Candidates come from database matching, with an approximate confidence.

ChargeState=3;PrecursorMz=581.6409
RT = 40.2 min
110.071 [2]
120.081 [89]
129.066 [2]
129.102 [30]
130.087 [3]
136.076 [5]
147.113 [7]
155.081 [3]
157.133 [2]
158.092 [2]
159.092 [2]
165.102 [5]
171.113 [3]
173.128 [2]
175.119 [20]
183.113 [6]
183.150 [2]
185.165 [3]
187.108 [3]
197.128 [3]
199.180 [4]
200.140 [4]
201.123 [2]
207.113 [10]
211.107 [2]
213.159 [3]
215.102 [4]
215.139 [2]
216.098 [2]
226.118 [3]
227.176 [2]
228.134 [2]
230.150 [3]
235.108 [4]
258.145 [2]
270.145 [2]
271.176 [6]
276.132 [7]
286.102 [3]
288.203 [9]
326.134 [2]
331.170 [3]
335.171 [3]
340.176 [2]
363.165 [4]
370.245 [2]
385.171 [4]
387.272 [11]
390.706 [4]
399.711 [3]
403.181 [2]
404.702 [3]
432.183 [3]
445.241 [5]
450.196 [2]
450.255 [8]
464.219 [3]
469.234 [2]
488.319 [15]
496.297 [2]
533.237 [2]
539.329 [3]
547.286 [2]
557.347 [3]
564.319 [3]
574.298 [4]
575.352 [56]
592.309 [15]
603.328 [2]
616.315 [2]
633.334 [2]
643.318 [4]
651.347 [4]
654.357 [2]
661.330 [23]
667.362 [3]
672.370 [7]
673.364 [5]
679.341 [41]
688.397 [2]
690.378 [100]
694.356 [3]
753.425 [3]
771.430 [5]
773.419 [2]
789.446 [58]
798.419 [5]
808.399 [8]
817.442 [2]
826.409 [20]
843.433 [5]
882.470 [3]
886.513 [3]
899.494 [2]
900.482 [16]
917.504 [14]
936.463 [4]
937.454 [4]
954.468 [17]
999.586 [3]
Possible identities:
1. KTTGGFSFQVDSTVLR, 99%
Modified residues: none; Chemical formula: C77H123N21O25; Calculated monoisotopic mass: 1741.8999 Da; Mass error: +0.6 ppm; Bonds covered: 12 of 15; Residues the ladder does not order: K1-T2, T3-G5
Fragment assignments: 120.081 [imm. F]; 158.092 [y(1)-NH3]; 173.128 [internal TV-CO]; 175.119 [y(1)]; 183.113 [internal TV-H2O]; 185.165 [internal VL-CO]; 187.108 [internal VD-CO]; 200.140 [internal QV-CO]; 201.123 [internal TV]; 207.113 [internal FS-CO]; 213.159 [internal VL]; 215.102 [internal VD]; 216.098 [internal TGG]; 228.134 [internal QV]; 230.150 [b(2)]; 235.108 [internal FS]; 271.176 [y(2)-NH3]; 288.203 [y(2)]; 331.170 [b(7)-H2O²⁺]; 340.176 [b(7)²⁺]; 363.165 [internal SFQ]; 370.245 [y(3)-NH3]; 387.272 [y(3)]; 403.181 [internal VDST]; 404.702 [b(8)-H2O²⁺]; 445.241 [b(5)]; 450.255 [y(8)-H2O²⁺]; 488.319 [y(4)]; 574.298 [b(6)-H2O]; 575.352 [y(5)]; 592.309 [b(6)]; 651.347 [a(7)]; 661.330 [b(7)-H2O]; 672.370 [y(6)-H2O]; 679.341 [b(7)]; 690.378 [y(6)]; 771.430 [y(7)-H2O]; 789.446 [y(7)]; 798.419 [a(8)]; 808.399 [b(8)-H2O]; 826.409 [b(8)]; 899.494 [y(8)-H2O]; 900.482 [y(8)-NH3]; 917.504 [y(8)]; 936.463 [b(9)-H2O]; 954.468 [b(9)]

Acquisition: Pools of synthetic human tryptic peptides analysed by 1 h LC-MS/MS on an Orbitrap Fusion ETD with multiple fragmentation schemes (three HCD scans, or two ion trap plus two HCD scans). Conditions of this sample: run type: standard. Which fragmentation method? HCD. Material: synthetic peptides.